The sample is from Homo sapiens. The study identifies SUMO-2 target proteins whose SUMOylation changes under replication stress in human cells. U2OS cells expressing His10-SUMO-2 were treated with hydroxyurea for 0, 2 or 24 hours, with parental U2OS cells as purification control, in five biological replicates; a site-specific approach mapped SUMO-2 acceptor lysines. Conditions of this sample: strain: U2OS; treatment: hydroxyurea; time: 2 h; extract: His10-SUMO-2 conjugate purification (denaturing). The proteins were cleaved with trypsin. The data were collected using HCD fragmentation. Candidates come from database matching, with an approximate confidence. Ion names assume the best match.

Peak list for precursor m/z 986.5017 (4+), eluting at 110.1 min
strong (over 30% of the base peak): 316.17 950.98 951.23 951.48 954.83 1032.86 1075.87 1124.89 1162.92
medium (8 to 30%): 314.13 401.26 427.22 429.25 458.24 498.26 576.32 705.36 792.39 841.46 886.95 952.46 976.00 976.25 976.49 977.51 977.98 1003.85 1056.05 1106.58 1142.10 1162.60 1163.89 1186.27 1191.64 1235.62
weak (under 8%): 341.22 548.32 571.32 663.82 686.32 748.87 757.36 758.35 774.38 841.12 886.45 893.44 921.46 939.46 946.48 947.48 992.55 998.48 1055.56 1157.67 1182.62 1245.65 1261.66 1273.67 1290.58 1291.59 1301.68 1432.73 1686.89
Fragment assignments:
841.12: y22+++
954.83: y25+++ +PED
1003.85: y26+++ +F
1032.86: y27+++ +S
1075.87: y28+++ +E
1124.89: y29+++ +F
1162.60: y30+++ +L
1186.27: y31+++ +A
950.98: y33++++ +PF
458.24: b4+
571.32: b5+ +L
316.17: int(PFA)
429.25: int(PFAL)
576.32: int(PFALF)
705.36: int(PFALFE)
841.46: y22+++ M+1
951.23: y33++++ M+1
951.48: y33++++ M+2
Proposed peptide: [Carbamyl]-VPFALFESFPEDFYVEGLPEGVPFRRPSTFGIPR
Estimated confidence: 0.60
Other contenders: another sequence or form 0.40
Observed mass: 3941.978 Da